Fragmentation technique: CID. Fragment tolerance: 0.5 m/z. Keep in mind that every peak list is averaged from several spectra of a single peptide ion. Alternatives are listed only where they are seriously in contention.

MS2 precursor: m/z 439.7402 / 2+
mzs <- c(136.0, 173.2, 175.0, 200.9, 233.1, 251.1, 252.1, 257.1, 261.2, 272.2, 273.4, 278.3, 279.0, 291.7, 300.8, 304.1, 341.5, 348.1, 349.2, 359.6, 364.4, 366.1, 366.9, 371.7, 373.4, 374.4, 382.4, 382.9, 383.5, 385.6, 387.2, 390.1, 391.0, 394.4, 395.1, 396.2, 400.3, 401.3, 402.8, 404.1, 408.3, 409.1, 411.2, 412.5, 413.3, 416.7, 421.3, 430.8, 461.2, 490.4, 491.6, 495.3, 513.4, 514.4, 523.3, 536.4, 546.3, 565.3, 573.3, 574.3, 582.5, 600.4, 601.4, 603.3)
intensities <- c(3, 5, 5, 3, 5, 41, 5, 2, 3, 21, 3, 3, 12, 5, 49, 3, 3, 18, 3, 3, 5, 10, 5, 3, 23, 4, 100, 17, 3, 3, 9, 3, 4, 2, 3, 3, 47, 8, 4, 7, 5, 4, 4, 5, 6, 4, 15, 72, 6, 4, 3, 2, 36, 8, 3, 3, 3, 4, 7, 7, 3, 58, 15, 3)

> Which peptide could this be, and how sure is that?
DYSIKPR
Confidence in the match: almost certain

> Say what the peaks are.
272.2 (y2), 400.3 (y3), 513.4 (y4), 600.4 (y5), 300.8 (y5 2+), 382.4 (y6 2+), 279.0 (b2), 366.1 (b3), 373.4 (y6-H2O 2+), 261.2 (b2-H2O), 348.1 (b3-H2O), 461.2 (b4-H2O), 251.1 (a2), 430.8 (p-H2O 2+), 136.0 (imm Y), 401.3 (y3 isotope), 514.4 (y4 isotope), 601.4 (y5 isotope)